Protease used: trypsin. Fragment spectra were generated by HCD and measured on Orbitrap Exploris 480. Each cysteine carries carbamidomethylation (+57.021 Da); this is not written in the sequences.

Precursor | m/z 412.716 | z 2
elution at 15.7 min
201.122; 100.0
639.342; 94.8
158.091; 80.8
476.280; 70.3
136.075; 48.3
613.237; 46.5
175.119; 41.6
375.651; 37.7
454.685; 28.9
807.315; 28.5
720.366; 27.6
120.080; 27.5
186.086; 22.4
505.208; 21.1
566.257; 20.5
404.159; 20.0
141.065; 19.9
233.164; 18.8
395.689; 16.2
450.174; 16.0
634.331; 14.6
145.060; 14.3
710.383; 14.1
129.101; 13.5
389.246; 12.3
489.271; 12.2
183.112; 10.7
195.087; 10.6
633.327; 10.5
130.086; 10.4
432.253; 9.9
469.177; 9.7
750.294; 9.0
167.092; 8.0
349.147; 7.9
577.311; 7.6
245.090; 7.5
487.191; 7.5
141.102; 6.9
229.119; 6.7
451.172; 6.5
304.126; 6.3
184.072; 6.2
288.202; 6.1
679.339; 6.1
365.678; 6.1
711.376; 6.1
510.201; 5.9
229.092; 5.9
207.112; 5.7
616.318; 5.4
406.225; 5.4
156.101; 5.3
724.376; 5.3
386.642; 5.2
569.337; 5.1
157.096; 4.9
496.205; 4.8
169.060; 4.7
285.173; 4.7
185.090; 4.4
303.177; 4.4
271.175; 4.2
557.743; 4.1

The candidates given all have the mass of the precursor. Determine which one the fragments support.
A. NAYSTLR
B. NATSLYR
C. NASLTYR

A, that is, NAYSTLR. b and y ions matched: 8 for A, 4 for B and 4 for C.

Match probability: 99%
Assignments:
| m/z | ion |
|---|---|
| 639.342 | y5+ |
| 158.091 | a2+ |
| 476.280 | y4+ |
| 136.075 | imm. Y |
| 175.119 | y1+ |
| 186.086 | b2+ |
| 710.383 | y6+ |
| 389.246 | y3+ |
| 349.147 | b3+ |
| 288.202 | y2+ |
| 169.060 | b2-NH3+ |
| 271.175 | y2-NH3+ |